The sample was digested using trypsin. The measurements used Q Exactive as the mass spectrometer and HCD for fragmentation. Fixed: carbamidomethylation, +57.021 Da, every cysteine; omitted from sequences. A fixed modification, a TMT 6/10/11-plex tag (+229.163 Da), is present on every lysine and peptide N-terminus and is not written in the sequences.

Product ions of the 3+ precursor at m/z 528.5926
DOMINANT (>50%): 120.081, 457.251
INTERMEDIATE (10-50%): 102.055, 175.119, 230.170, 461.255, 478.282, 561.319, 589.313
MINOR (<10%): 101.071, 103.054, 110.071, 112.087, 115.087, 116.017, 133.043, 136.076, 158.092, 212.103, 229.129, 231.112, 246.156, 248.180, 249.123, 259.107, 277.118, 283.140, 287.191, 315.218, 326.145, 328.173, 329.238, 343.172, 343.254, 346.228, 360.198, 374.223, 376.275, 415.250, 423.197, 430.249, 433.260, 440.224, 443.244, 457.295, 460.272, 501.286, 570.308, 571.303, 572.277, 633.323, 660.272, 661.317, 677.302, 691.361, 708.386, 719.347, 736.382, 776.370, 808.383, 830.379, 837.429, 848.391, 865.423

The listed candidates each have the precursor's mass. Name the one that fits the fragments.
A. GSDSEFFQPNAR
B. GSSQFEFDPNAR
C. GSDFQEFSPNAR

Selected: B, GSSQFEFDPNAR. Compare the matched b and y ions: 8 for A, 14 for B and 8 for C.

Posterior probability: 99%
Assignments:
y(1)	175.119
y(2)	246.156
y(3)	360.198
y(4)	457.251
y(4)^2	229.129
y(5)	572.277
y(6)	719.347
y(7)	848.391
b(1)	287.191
b(2)	374.223
b(3)	461.255
b(4)	589.313
b(5)	736.382
b(6)	865.423
y(1)-NH3	158.092
y(3)-NH3	343.172
y(4)-NH3	440.224
y(7)-H2O	830.379
b(3)-H2O	443.244
b(4)-H2O	571.303
a(2)	346.228
a(3)	433.260
a(4)	561.319
a(5)	708.386
a(6)	837.429
PN internal	212.103
FE-CO internal	249.123
FE-H2O internal	259.107
FE internal	277.118
PNA internal	283.140
imm. Q	101.071
imm. E	102.055
imm. R-NH3	112.087
imm. F	120.081
tag ion	230.170